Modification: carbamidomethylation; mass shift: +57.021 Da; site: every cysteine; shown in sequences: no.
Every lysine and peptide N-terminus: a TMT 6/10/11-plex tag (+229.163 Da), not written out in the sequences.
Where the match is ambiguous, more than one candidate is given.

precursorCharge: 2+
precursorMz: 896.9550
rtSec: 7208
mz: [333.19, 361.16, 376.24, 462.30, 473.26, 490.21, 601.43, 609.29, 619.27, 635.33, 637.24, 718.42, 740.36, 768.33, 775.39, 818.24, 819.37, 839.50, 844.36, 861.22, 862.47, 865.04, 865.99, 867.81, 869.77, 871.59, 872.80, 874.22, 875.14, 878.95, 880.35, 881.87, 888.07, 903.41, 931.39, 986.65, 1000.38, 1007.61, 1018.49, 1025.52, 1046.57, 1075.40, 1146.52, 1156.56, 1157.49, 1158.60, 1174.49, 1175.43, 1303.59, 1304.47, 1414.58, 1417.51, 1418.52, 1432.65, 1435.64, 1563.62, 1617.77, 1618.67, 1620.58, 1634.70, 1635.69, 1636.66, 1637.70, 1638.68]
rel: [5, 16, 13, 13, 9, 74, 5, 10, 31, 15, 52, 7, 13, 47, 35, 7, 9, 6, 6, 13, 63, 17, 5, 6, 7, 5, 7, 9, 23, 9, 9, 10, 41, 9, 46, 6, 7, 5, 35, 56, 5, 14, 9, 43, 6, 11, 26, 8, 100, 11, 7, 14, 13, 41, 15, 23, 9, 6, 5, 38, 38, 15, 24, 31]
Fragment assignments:
y1	376.24
y3	619.27
y4	718.42
y5	775.39
y6	862.47
y7	1025.52
y8	1156.56
y9	1303.59
y10	1432.65
b1	361.16
b3	637.24
b4	768.33
b5	931.39
b6	1018.49
b7	1075.40
b8	1174.49
b10	1417.51
y2-NH3	473.26
y3-H2O	601.43
y6-H2O	844.36
y7-H2O	1007.61
y10-H2O	1414.58
b6-H2O	1000.38
a1	333.19
a2	462.30
a3	609.29
a4	740.36
a5	903.41
a8	1146.52
b2 or y2	490.21
p-H2O²⁺	888.07
b8 isotope	1175.43
y9 isotope	1304.47
b10 isotope	1418.52
Putative peptide: MEFMYSGVENK
Posterior probability: 99%
Competing matches: none close
PTMs: only the fixed ones | Elemental formula: C74[13C]8H127N15[15N]2O23S2 | Precursor error: +0.7 ppm | Intensity explained: 69% | Taxon: Homo sapiens

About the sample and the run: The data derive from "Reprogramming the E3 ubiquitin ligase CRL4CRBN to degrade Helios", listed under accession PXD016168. The sample was taken from Homo sapiens. Recorded for this sample: run type: fraction series; strain: Jurkat; material: cells; health: T-cell acute lymphoblastic leukemia cell line; time: 4 hours; tmt channels: vehicle (DMSO) x3, ALV1 1 µM, ALV2 1 µM; fraction: 5. The proteins underwent trypsin digestion. MS instrument: Orbitrap Fusion Lumos | fragmentation: CID. Expect fragment mass errors of up to 0.5 m/z.